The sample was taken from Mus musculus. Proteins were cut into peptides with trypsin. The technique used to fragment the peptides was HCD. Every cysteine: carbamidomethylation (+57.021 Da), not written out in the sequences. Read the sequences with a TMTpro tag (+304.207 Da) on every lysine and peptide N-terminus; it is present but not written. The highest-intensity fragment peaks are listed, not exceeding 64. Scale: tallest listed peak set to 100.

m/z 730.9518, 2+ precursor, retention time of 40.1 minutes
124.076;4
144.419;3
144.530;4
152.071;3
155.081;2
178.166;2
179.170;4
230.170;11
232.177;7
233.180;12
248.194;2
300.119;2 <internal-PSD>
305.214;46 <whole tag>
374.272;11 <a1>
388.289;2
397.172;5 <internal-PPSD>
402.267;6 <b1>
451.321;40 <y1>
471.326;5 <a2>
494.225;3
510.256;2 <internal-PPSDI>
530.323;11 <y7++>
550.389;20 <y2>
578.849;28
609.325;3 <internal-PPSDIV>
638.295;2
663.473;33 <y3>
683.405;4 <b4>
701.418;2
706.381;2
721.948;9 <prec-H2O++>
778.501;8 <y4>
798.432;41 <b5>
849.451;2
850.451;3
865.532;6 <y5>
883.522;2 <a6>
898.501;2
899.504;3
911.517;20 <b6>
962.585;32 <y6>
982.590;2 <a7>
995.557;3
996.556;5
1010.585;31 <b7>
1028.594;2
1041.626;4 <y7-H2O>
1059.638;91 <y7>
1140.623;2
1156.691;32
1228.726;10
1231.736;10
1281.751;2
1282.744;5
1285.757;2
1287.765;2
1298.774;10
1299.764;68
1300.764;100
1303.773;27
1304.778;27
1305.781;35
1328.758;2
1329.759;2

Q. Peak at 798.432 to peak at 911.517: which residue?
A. The two peaks differ by 113.085; this matches leucine or isoleucine (L/I), residue mass 113.084.

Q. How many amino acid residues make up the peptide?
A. Residues: 8.

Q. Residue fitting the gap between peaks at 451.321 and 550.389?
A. Spacing 99.068 -> valine (V), residue mass 99.068.

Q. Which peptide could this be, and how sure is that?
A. PPPSDIVK, probability 99%

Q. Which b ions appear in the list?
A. b1, b4, b5, b6 and b7.

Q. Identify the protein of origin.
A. Engulfment and cell motility protein 1 (Elmo1, Q8BPU7), residues 2 to 9; it is shared, with other genes numbering 1.

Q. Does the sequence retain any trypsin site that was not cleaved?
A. Missed sites: 0.

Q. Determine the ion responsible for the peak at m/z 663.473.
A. Peak m/z 663.473 -> y3: the last 3 residues (IVK), charge 1+.